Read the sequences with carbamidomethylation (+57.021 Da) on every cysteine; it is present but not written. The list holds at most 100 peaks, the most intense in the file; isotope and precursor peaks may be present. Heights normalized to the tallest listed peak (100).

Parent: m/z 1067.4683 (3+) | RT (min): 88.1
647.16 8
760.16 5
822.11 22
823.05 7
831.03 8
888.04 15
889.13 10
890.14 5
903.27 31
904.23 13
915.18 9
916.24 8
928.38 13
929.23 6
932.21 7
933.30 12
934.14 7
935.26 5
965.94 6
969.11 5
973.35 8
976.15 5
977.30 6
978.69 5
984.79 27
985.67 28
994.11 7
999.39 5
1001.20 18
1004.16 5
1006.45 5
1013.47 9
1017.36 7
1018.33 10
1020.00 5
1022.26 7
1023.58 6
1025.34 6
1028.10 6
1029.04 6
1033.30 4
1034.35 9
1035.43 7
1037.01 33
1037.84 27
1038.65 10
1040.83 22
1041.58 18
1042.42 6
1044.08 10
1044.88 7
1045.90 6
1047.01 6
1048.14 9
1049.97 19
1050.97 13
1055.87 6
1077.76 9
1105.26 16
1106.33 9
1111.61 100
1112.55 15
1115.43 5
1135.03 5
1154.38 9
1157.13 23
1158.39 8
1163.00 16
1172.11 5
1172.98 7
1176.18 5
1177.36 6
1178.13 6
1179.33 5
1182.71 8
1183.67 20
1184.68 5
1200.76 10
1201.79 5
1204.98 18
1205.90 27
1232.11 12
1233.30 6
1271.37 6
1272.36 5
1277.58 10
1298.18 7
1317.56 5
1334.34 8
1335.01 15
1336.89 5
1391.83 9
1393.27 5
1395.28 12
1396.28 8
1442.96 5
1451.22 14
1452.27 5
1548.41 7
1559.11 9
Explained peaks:
m/z 822.11: y15^2
m/z 903.27: y16^2 +Y
m/z 984.79: y17^2 +Y
m/z 1277.58: y22^2
m/z 647.16: b5
m/z 1018.33: b16^2
m/z 1157.13: b18^2 +NY
Peptide matches:
1. WDEESPLDFLYYGEYQNYGPGADTSQR | 0.90
Modifications: none
Elemental formula: C144H194N34O50
Precursor mass error: +4.6 ppm
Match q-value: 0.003
Measured neutral mass: 3199.383 Da
Order not shown by the fragments: W1-S5, P6-L10, G13-Q16, N17-Y18, G19-R27

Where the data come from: Peptides were generated by digestion with trypsin. Dissociation method: CID. The fragment scans are low resolution (about ±0.5 m/z).